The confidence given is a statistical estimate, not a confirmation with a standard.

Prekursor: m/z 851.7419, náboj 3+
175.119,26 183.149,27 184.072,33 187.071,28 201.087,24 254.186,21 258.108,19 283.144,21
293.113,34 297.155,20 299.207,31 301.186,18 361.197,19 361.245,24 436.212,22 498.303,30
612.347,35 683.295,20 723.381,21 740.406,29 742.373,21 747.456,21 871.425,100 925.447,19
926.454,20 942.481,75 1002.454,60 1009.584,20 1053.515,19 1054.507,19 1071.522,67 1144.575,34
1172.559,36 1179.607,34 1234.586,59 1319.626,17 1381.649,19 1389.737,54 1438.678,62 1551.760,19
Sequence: [+57.0215]-IKGEGEAEMLGFYEAMQNHTIK [more likely than not, 70%]
Fragment annotation: 361.25 y3, 498.30 y4, 612.35 y5, 740.41 y6, 942.48 y8, 1071.52 y9, 1234.59 y10, 1381.65 y11, 1438.68 y12, 1551.76 y13, 299.21 b2, 742.37 b7, 436.21 b8(2+), 1002.45 b9, 1172.56 b11, 1319.63 b12, 723.38 y6-NH3, 925.45 y8-NH3, 1053.52 y9-H2O, 187.07 internal GE, 201.09 internal EA, 258.11 internal GEA, 293.11 internal YE, 926.45 y8-NH3+i

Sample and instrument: Species of origin: Escherichia coli. Proteolysis was carried out with trypsin. Instrument = Q Exactive; fragmentation = HCD.